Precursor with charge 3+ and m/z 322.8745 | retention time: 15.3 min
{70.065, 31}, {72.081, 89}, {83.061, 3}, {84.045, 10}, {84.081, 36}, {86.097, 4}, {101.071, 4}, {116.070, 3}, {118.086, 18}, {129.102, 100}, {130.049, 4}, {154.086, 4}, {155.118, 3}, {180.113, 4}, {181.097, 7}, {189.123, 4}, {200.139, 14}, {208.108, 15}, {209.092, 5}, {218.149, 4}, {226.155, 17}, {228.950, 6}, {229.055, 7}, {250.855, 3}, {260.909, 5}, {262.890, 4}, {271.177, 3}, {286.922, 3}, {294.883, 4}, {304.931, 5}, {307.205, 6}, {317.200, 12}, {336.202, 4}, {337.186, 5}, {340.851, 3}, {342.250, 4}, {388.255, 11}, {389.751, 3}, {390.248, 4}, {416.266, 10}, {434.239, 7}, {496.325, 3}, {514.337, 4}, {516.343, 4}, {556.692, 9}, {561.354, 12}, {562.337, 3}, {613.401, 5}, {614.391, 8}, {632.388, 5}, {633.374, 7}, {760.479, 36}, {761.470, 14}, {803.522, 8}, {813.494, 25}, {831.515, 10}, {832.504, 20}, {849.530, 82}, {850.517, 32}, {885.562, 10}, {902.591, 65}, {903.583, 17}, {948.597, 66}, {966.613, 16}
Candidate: QPKPKAKAV
Match confidence: 99%
Modified residues: none; Elemental formula: C44H79N13O11
Peak annotations: imm P (70.07); imm V (72.08); imm Q-NH3 (84.05); imm K-NH3 (84.08); a1 (101.07); y1 (118.09); y2 (189.12); internal KA (200.14); b2-H2O (208.11); b2-NH3 (209.09); internal PK (226.16); internal AKA (271.18); y6++ (307.21); precursor-NH3+++ (317.20); b3-H2O (336.20); b3-NH3 (337.19); y4 (388.26); b7++ (389.75); b8-H2O++ (416.27); b4-NH3 (434.24); internal PKAKA (496.33); b5-H2O (561.35); b5-NH3 (562.34); y6 (613.40); b6-H2O (632.39); b6-NH3 (633.37); b7-H2O (760.48); b7-NH3 (761.47); b8-H2O (831.52); b8-NH3 (832.50); b8 (849.53); precursor (966.61)

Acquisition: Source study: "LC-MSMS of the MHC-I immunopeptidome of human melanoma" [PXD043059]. Organism(s): Homo sapiens. Sample conditions: extract: MHC class I immunoprecipitated peptides. No enzymatic digestion preceded the measurement of these peptides. Acquisition instrument: orbitrap.